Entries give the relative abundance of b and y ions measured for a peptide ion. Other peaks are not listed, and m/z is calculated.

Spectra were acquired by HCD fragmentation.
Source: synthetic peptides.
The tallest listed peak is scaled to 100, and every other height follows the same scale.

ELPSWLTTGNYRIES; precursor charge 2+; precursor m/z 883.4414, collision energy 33
1. 243.134	13.00 [b2]
2. 340.187	1.00 [b3]
3. 427.219	2.00 [b4]
4. 504.278	8.00 [y4]
5. 613.298	5.00 [b5]
6. 667.341	7.00 [y5]
7. 670.336	2.00 [y11++]
8. 709.857	3.00 [b12++]
9. 726.382	2.00 [b6]
10. 762.378	12.00 [y13++]
11. 781.384	7.00 [y6]
12. 838.405	34.01 [y7]
13. 939.453	41.99 [y8]
14. 1040.501	100.00 [y9]
15. 1153.585	54.98 [y10]
16. 1339.664	18.99 [y11]
17. 1418.706	2.00 [b12]
18. 1426.696	18.01 [y12]
19. 1523.749	17.00 [y13]

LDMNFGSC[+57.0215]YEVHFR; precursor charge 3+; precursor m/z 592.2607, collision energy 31
1. 175.119	39.99 [y1]
2. 229.118	79.98 [b2]
3. 230.127	14.00 [y3++]
4. 322.187	60.99 [y2]
5. 344.182	5.00 [y5++]
6. 360.159	4.00 [b3]
7. 425.714	12.00 [y6++]
8. 459.246	100.00 [y3]
9. 474.202	9.00 [b4]
10. 505.729	23.00 [y7++]
11. 549.245	33.01 [y8++]
12. 558.315	72.02 [y4]
13. 577.756	56.98 [y9++]
14. 621.270	5.00 [b5]
15. 651.290	54.98 [y10++]
16. 687.357	95.02 [y5]
17. 708.312	22.00 [y11++]
18. 765.324	15.00 [b7]
19. 773.832	16.00 [y12++]
20. 831.345	17.00 [y13++]
21. 850.421	96.00 [y6]
22. 1010.451	48.00 [y7]
23. 1097.483	33.01 [y8]
24. 1154.505	85.99 [y9]
25. 1301.573	20.00 [y10]
26. 1415.616	9.00 [y11]

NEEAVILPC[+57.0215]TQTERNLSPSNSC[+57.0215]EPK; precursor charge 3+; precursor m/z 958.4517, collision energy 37
1. 147.113	18.01 [y1]
2. 244.093	93.02 [b2]
3. 244.166	100.00 [y2]
4. 373.135	77.98 [b3]
5. 373.208	3.00 [y3]
6. 411.177	4.00 [y7++]
7. 444.173	75.00 [b4]
8. 533.239	10.00 [y4]
9. 543.241	29.00 [b5]
10. 620.271	11.00 [y5]
11. 656.325	7.00 [b6]
12. 734.314	7.00 [y6]
13. 769.409	1.00 [b7]
14. 809.878	1.00 [y14++]
15. 821.346	3.00 [y7]
16. 873.907	1.00 [y15++]
17. 918.399	30.00 [y8]
18. 924.431	2.00 [y16++]
19. 1004.447	4.00 [y17++]
20. 1005.431	14.00 [y9]
21. 1052.973	50.00 [y18++]
22. 1109.515	16.00 [y19++]
23. 1118.515	3.00 [y10]
24. 1166.057	9.00 [y20++]
25. 1215.591	3.00 [y21++]
26. 1232.558	2.00 [y11]
27. 1251.110	2.00 [y22++]
28. 1388.659	5.00 [y12]
29. 1485.689	4.00 [b13]
30. 1517.701	2.00 [y13]
31. 1618.749	2.00 [y14]
32. 1746.807	1.00 [y15]
33. 1847.855	1.00 [y16]

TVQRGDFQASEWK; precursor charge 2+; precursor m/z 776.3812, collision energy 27
1. 147.113	14.28 [y1]
2. 333.192	57.13 [y2]
3. 657.331	14.28 [b6]
4. 1219.570	100.00 [b11]
5. 1405.650	28.56 [b12]

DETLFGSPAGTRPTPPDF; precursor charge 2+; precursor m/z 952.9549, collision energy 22
1. 346.124	35.01 [b3]
2. 459.209	35.01 [b4]
3. 475.219	100.00 [y4]
4. 578.293	14.00 [y11++]
5. 606.277	30.00 [b5]
6. 663.298	14.00 [b6]
7. 673.319	18.01 [y6]
8. 723.854	17.00 [y14++]
9. 750.330	37.99 [b7]
10. 780.396	17.00 [y15++]
11. 829.420	11.00 [y7]
12. 830.920	15.00 [y16++]
13. 870.415	18.99 [b17++]
14. 930.468	10.00 [y8]
15. 987.489	23.00 [y9]
16. 1155.579	95.02 [y11]
17. 1232.591	15.00 [b12]
18. 1242.611	23.00 [y12]
19. 1299.633	45.00 [y13]
20. 1430.691	17.00 [b14]
21. 1446.701	21.00 [y14]

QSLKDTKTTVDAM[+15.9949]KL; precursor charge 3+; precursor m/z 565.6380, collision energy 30
1. 132.102	41.67 [y1]
2. 216.098	33.33 [b2]
3. 260.197	66.65 [y2]
4. 329.182	25.00 [b3]
5. 397.210	8.33 [y7++]
6. 401.227	8.33 [b7++]
7. 447.734	12.50 [y8++]
8. 451.751	12.50 [b8++]
9. 478.269	37.50 [y4]
10. 502.275	12.50 [b9++]
11. 511.781	16.66 [y9++]
12. 562.305	91.65 [y10++]
13. 572.304	41.67 [b5]
14. 593.296	100.00 [y5]
15. 619.818	20.84 [y11++]
16. 673.352	16.66 [b6]
17. 683.866	37.50 [y12++]
18. 692.365	62.50 [y6]
19. 718.359	16.66 [b13++]
20. 740.408	29.17 [y13++]
21. 782.406	20.84 [b14++]
22. 783.924	25.00 [y14++]
23. 793.412	75.00 [y7]
24. 801.446	25.00 [b7]
25. 894.460	66.65 [y8]
26. 1003.542	16.66 [b9]

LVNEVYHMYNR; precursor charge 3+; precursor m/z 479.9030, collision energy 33
1. 175.119	48.00 [y1]
2. 213.160	35.01 [b2]
3. 289.162	9.00 [y2]
4. 360.666	41.99 [y5++]
5. 442.198	21.00 [y6++]
6. 452.225	37.99 [y3]
7. 491.732	22.00 [y7++]
8. 556.253	14.00 [y8++]
9. 583.266	81.01 [y4]
10. 613.275	56.01 [y9++]
11. 662.809	14.00 [y10++]
12. 720.325	91.99 [y5]
13. 883.388	100.00 [y6]
14. 982.456	37.01 [y7]
15. 1111.499	6.00 [y8]
16. 1225.542	4.00 [y9]

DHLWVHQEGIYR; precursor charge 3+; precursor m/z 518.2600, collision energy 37
1. 175.119	46.00 [y1]
2. 253.093	100.00 [b2]
3. 338.182	16.00 [y2]
4. 366.177	42.99 [b3]
5. 383.198	5.00 [y6++]
6. 394.696	4.00 [b6++]
7. 451.266	4.00 [y3]
8. 451.728	45.00 [y7++]
9. 458.725	3.00 [b7++]
10. 501.262	10.00 [y8++]
11. 508.288	42.99 [y4]
12. 552.257	18.01 [b4]
13. 594.301	8.00 [y9++]
14. 637.330	42.99 [y5]
15. 650.844	6.00 [y10++]
16. 651.325	18.99 [b5]
17. 765.389	46.00 [y6]
18. 788.384	3.00 [b6]
19. 902.448	24.00 [y7]
20. 1001.516	11.00 [y8]

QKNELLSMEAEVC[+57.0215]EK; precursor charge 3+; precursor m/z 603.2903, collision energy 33
1. 147.113	20.00 [y1]
2. 257.161	2.00 [b2]
3. 276.155	12.00 [y2]
4. 307.169	7.00 [b5++]
5. 436.186	73.00 [y3]
6. 498.212	3.00 [y8++]
7. 500.246	6.00 [b4]
8. 535.254	52.98 [y4]
9. 537.268	3.00 [b9++]
10. 613.330	17.00 [b5]
11. 664.297	39.99 [y5]
12. 735.334	100.00 [y6]
13. 813.446	14.00 [b7]
14. 864.377	79.00 [y7]
15. 944.487	3.00 [b8]
16. 995.417	21.00 [y8]
17. 1082.449	33.01 [y9]

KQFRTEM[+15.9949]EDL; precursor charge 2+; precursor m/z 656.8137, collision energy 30
1. 132.102	7.69 [y1]
2. 247.129	15.38 [y2]
3. 257.161	5.77 [b2]
4. 376.171	3.85 [y3]
5. 404.229	3.85 [b3]
6. 469.232	9.61 [b7++]
7. 523.207	3.85 [y4]
8. 533.753	23.07 [b8++]
9. 560.330	3.85 [b4]
10. 591.266	100.00 [b9++]
11. 790.421	11.54 [b6]
12. 909.398	5.77 [y7]
13. 937.456	9.61 [b7]
14. 1056.467	28.86 [y8]
15. 1066.499	5.77 [b8]
16. 1181.526	7.69 [b9]
17. 1184.525	28.86 [y9]

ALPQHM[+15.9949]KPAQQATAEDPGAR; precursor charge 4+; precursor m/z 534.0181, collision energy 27
1. 175.119	2.00 [y1]
2. 185.128	18.01 [b2]
3. 200.619	40.99 [y4++]
4. 246.156	1.00 [y2]
5. 258.132	8.00 [y5++]
6. 303.178	13.00 [y3]
7. 322.654	1.00 [y6++]
8. 358.172	2.00 [y7++]
9. 400.230	100.00 [y4]
10. 408.696	3.00 [y8++]
11. 416.217	3.00 [b11+++]
12. 439.896	3.00 [b12+++]
13. 473.578	3.00 [b13+++]
14. 497.258	2.00 [b14+++]
15. 515.257	18.99 [y5]
16. 559.792	3.00 [b10++]
17. 623.822	11.00 [b11++]
18. 644.300	40.99 [y6]
19. 650.315	15.00 [y18+++]
20. 659.340	12.00 [b12++]
21. 709.864	10.00 [b13++]
22. 715.337	20.00 [y7]
23. 745.383	12.00 [b14++]
24. 809.904	7.00 [b15++]
25. 816.385	17.00 [y8]
26. 867.417	12.00 [b16++]
27. 887.422	2.00 [y9]

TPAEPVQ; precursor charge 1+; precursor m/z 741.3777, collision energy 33
1. 147.076	39.99 [y1]
2. 199.108	14.00 [b2]
3. 246.145	18.01 [y2]
4. 270.145	32.01 [b3]
5. 343.198	100.00 [y3]
6. 399.187	49.00 [b4]
7. 496.240	8.00 [b5]
8. 595.309	14.00 [b6]
9. 640.330	10.00 [y6]

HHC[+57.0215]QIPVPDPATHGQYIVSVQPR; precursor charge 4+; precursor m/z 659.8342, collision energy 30
1. 175.119	3.00 [y1]
2. 272.172	3.00 [y2]
3. 275.125	8.00 [b2]
4. 282.111	18.99 [b4++]
5. 338.653	31.01 [b5++]
6. 387.179	32.01 [b6++]
7. 400.230	4.00 [y3]
8. 435.156	1.00 [b3]
9. 436.713	5.00 [b7++]
10. 499.299	3.00 [y4]
11. 563.214	23.00 [b4]
12. 586.331	13.00 [y5]
13. 588.972	8.00 [y16+++]
14. 642.346	7.00 [y11++]
15. 651.313	2.00 [b17+++]
16. 676.298	56.98 [b5]
17. 685.399	15.00 [y6]
18. 692.870	4.00 [y12++]
19. 728.389	1.00 [y13++]
20. 776.915	81.98 [y14++]
21. 798.483	4.00 [y7]
22. 834.429	8.00 [y15++]
23. 872.420	16.00 [b7]
24. 882.955	100.00 [y16++]
25. 919.923	1.00 [b16++]
26. 932.489	4.00 [y17++]
27. 961.547	6.00 [y8]
28. 981.016	18.01 [y18++]
29. 1089.605	4.00 [y9]
30. 1146.627	12.00 [y10]
31. 1283.686	4.00 [y11]
32. 1384.733	1.00 [y12]